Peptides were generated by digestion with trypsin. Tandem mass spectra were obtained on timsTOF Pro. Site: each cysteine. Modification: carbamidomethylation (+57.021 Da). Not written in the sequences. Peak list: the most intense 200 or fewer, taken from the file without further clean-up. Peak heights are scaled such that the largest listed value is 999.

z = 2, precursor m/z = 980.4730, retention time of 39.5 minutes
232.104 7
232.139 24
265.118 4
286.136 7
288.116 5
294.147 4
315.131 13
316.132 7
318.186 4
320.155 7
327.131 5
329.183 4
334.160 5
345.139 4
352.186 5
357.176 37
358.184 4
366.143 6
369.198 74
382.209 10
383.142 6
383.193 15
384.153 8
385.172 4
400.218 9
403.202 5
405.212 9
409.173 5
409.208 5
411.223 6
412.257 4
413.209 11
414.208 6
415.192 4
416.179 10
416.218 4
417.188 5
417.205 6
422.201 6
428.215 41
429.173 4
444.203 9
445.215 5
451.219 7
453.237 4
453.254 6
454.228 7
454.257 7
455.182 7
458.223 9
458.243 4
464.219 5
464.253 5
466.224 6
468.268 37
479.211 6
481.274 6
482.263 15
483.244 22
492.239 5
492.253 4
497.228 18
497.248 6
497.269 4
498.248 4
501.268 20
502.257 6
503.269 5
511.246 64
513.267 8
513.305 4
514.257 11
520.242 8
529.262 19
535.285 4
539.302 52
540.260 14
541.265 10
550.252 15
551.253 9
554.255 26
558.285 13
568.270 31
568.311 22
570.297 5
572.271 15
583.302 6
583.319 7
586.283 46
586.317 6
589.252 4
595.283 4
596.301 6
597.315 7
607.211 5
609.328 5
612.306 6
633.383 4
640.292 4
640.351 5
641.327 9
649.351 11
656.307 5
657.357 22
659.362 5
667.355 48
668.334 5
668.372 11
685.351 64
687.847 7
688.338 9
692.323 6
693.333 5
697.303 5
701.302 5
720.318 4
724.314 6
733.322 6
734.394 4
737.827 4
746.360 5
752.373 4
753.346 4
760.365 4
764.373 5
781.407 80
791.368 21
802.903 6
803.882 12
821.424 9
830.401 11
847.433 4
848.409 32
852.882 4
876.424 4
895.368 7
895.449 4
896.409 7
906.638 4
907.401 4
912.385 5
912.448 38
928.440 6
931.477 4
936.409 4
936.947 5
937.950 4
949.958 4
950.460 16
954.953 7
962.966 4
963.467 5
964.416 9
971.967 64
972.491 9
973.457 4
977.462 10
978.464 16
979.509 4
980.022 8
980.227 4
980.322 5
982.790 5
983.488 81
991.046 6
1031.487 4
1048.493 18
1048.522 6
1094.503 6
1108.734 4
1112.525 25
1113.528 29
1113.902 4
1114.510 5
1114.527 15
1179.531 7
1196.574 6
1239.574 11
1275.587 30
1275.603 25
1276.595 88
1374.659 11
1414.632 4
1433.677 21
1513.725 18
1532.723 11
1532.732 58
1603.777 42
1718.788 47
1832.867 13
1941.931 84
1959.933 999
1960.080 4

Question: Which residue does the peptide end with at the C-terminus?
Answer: Arginine, written R.

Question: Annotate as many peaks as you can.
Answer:
mz,ion
232.139,y2 +GR
369.198,y3 +H
468.268,y4 +V
539.302,y5 +A
667.355,y6 +Q
781.407,y7 +N
912.448,y8 +M
983.488,y9 +A
492.239,y9++
1112.525,y10 +E
1275.587,y11 +Y
1374.659,y12 +V
1532.732,y14 +TG
1603.777,y15 +A
1718.788,y16 +D
357.176,b4
428.215,b5 +A
529.262,b6 +T
586.283,b7 +G
685.351,b8 +V
848.409,b9 +Y
977.462,b10 +E
1048.493,b11 +A
1179.531,b12 +M
764.373,y7-NH3
1094.503,y10-H2O
1414.632,y13-NH3
511.246,b6-H2O
568.270,b7-H2O
830.401,b9-H2O
329.183,a4
400.218,a5
501.268,a6
558.285,a7
657.357,a8
971.967,parent-NH3++
1959.933,parent
288.116,int. DAT
345.139,int. DATG
1113.528,y10 13C
1114.527,y10 13C2

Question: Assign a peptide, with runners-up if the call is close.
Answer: {"AGLDATGVYEAMNQAVHGR": 0.99}

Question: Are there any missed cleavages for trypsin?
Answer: It has none.